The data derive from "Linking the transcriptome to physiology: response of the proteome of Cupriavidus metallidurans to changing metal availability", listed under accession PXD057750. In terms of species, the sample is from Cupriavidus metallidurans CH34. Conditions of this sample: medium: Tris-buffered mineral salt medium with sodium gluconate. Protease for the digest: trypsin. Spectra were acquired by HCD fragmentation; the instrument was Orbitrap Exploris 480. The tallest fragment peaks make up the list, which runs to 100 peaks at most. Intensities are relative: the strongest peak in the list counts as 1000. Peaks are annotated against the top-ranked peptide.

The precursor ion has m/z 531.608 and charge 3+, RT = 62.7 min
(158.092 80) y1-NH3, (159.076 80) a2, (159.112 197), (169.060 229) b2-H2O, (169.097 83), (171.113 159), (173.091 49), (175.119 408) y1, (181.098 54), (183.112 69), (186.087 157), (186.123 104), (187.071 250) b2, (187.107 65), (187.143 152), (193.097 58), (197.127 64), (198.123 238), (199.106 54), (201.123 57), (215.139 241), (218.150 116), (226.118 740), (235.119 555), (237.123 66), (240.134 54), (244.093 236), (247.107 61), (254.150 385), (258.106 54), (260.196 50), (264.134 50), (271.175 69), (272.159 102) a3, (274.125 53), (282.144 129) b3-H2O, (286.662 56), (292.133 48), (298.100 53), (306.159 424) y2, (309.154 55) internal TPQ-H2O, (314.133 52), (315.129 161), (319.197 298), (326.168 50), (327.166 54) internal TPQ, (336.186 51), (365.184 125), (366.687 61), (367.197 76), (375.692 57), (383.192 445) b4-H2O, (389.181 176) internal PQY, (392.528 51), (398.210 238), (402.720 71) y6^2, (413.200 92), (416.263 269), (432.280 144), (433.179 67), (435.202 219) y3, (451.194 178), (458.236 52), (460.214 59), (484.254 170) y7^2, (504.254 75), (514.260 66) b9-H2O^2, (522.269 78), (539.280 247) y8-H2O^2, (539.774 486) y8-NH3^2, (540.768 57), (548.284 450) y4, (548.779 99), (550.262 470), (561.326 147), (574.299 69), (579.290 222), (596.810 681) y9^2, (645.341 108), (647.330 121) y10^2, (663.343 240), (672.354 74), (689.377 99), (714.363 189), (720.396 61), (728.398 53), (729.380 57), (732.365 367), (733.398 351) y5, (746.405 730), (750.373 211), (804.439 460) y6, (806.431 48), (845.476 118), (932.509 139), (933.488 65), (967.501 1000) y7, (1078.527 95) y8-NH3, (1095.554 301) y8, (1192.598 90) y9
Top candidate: EGITPQYAK[Carbamidomethyl]LEMR
Conf.: 75%
Not ruled out: none of these (25%)